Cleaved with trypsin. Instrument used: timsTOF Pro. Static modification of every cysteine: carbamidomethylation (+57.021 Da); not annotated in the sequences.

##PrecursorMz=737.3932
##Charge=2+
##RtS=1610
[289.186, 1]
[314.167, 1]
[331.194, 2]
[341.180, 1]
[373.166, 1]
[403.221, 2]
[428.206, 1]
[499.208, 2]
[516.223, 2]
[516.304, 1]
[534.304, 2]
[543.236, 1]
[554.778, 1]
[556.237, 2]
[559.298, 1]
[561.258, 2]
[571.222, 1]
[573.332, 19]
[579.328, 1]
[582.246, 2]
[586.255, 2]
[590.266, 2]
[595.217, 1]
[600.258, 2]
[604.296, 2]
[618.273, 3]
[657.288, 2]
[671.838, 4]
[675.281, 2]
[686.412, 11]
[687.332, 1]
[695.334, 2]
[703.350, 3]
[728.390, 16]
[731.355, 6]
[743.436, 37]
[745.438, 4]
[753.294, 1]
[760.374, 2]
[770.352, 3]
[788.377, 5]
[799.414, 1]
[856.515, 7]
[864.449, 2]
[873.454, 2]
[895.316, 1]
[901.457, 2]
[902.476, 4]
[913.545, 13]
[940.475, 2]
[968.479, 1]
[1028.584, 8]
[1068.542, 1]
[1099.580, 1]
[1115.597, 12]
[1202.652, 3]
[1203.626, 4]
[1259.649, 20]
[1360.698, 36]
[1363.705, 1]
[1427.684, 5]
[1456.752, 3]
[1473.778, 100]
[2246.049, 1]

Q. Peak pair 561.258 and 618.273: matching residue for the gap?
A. Gap: 57.015 | Match: glycine (G) | Residue mass: 57.021

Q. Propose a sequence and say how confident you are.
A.
  ITGSSDGLGLGLNAAK (prob. 0.99)

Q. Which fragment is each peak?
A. 289.19 y3, 341.18 b4-H2O, 403.22 y4, 428.21 b5-H2O, 516.30 y5, 543.24 b6-H2O, 561.26 b6, 573.33 y6, 600.26 b7-H2O, 618.27 b7, 671.84 y15-H2O++, 686.41 y7, 728.39 precursor-H2O++, 731.36 b8, 743.44 y8, 760.37 a9, 770.35 b9-H2O, 788.38 b9, 856.52 y9, 901.46 b10, 913.55 y10, 940.48 b11-H2O, 1028.58 y11, 1115.60 y12, 1202.65 y13, 1259.65 y14, 1360.70 y15, 1473.78 precursor

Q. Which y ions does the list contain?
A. y3, y4, y5, y6, y7, y8, y9, y10, y11, y12, y13, y14 and y15.

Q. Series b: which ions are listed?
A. b6, b7, b8, b9 and b10.